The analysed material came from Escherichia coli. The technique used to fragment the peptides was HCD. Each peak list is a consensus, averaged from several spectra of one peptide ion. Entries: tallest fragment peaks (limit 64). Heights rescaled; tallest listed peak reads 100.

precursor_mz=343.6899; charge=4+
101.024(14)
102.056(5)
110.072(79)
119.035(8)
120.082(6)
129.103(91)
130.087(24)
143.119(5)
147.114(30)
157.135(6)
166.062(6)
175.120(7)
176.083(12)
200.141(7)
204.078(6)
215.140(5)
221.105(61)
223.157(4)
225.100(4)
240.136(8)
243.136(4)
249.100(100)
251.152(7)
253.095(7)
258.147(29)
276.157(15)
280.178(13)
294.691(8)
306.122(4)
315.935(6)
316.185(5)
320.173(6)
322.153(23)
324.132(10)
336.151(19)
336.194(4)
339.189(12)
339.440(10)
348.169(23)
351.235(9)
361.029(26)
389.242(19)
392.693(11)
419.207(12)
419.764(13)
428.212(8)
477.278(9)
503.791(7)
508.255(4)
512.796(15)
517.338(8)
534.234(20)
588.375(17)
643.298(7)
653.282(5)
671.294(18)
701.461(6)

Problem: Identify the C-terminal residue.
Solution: Lysine (K).

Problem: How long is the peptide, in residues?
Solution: Its length is 12 residues.

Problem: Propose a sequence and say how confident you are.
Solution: Q[-17.0265]HVADHLAKLEK (99%)

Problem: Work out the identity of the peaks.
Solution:
y1: 147.114
y2: 276.157
y3: 389.242
y4: 517.338
y5: 588.375
y5^2+: 294.691
y6: 701.461
y6^2+: 351.235
y7^2+: 419.764
y7^3+: 280.178
y8^2+: 477.278
y9^2+: 512.796
y11^4+: 315.935
b2: 249.100
b3: 348.169
b4: 419.207
b5: 534.234
b6: 671.294
b6^2+: 336.151
b7^2+: 392.693
b8^2+: 428.212
y1-H2O: 129.103
y1-NH3: 130.087
y2-H2O: 258.147
y9-H2O^2+: 503.791
b6-H2O: 653.282
a2: 221.105
a3: 320.173
a6: 643.298
p-H2O^4+: 339.189
p-NH3^4+: 339.440
internal AK: 200.141
internal LE-CO: 215.140
internal HL-CO: 223.157
internal DH-CO: 225.100
internal LE: 243.136
internal HL: 251.152
internal DH: 253.095
internal ADH: 324.132
Imm-E: 102.056
Imm-H: 110.072
y11^4+ 13C: 316.185